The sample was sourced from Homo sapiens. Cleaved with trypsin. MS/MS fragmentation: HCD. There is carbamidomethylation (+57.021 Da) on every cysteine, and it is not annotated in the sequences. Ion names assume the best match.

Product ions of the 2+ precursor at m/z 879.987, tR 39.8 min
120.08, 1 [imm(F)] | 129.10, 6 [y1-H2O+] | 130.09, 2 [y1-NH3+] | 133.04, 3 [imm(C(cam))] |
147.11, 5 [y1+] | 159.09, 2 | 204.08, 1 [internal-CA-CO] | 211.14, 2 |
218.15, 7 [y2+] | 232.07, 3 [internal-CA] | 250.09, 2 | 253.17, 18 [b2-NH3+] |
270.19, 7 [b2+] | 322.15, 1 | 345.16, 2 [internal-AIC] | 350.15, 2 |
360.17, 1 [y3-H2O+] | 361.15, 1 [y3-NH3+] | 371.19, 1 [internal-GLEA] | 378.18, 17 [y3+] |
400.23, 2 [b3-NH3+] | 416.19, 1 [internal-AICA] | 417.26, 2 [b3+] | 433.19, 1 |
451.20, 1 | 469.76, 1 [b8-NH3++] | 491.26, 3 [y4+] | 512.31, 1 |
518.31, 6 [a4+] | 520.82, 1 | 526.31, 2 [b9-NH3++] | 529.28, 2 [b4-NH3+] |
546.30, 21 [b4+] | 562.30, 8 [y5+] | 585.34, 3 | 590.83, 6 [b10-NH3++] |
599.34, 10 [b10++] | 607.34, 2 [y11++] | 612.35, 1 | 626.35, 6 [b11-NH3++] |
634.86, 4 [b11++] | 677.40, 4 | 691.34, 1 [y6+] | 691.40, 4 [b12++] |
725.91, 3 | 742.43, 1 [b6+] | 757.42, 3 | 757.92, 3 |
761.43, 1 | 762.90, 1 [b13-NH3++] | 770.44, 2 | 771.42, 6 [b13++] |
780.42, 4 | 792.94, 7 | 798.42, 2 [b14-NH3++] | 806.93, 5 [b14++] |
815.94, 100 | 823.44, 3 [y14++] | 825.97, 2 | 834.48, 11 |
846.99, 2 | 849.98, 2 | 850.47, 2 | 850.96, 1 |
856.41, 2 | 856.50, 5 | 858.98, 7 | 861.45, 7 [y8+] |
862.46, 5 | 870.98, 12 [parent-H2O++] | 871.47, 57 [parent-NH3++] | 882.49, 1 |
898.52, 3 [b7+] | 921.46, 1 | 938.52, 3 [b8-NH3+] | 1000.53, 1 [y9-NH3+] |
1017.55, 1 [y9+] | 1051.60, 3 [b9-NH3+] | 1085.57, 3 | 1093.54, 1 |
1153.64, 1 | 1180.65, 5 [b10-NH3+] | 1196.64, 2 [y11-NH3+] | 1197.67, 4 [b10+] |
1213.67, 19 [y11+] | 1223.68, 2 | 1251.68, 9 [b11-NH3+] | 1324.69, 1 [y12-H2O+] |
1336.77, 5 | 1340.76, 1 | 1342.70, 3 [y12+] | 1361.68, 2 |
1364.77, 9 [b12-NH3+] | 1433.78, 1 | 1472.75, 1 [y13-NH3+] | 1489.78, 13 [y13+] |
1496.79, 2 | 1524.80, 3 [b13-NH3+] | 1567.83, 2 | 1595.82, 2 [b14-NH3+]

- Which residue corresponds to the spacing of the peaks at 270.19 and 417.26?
  The gap amounts to 147.07; the matching residue is phenylalanine (F) at residue mass 147.07.

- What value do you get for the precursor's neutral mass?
  The calculation (m/z − 1.00728) × 2 returns 1757.959 Da.

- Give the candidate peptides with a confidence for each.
  LRFEPVRGLEAICAK - 99%

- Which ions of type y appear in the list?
  y1, y2, y3, y4, y5, y6, y8, y9, y11, y12, y13 and y14.